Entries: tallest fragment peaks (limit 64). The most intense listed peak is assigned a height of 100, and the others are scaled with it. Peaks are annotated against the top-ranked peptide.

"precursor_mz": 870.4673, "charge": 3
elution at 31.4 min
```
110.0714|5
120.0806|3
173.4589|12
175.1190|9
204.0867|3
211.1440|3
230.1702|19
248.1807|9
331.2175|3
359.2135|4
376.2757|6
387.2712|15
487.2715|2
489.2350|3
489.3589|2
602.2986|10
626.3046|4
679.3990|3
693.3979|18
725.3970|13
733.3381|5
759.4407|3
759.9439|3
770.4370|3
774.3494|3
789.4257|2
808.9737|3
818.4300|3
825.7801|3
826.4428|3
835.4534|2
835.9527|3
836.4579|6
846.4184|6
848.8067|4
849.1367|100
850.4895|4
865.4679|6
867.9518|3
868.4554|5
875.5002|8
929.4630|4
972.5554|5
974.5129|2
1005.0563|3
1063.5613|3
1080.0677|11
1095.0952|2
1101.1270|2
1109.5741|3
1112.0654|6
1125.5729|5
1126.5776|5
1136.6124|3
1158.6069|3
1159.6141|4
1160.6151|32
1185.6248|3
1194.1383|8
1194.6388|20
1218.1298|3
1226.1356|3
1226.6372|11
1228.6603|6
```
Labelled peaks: 175.1190 = y1 +R | 387.2712 = y3 +IV | 875.5002 = y7 | 1063.5613 = y9 +GM | 1160.6151 = y10 +P | 759.4407 = y11++ +K[TMT6plex] | 808.9737 = y12++ +V | 359.2135 = b1 +[TMT6plex]-E | 487.2715 = b3 +GA | 602.2986 = b4 +D | 733.3381 = b5 +M | 846.4184 = b6 +L | 725.3970 = b9++ +M[Oxidation]VK[TMT6plex] | 867.9518 = b12++ +PGM | 1112.0654 = b16++ | 929.4630 = b7-CH4SO | 1159.6141 = b17-H2O++ | 331.2175 = a1 | 818.4300 = a6 | 849.1367 = parent-CH4SO+++ | 489.2350 = internal-PYLD | 230.1702 = whole tag | 759.9439 = y11++ iso1 | 868.4554 = b12++ iso1
Proposed peptide: [TMT6plex]-EGADMLM[Oxidation]VK[TMT6plex]PGMPYLDIVR (confident)
Mods: a TMT 6/10/11-plex tag on the N-terminus, oxidation on M7 and a TMT 6/10/11-plex tag on K9
Calculated monoisotopic mass: 2608.3833 Da
Source protein: Delta-aminolevulinic acid dehydratase (ALAD, P13716)
Species: Homo sapiens

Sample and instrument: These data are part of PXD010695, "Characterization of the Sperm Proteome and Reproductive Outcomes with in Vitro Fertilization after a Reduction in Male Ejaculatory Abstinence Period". The sample under study is from Homo sapiens. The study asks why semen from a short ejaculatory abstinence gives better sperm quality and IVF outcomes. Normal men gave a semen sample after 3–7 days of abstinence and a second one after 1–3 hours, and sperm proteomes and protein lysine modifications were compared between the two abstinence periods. Recorded for this sample: material: sperm from semen; clinical group: normal. The protease here was trypsin. MS instrument: Orbitrap Fusion | fragmentation: HCD.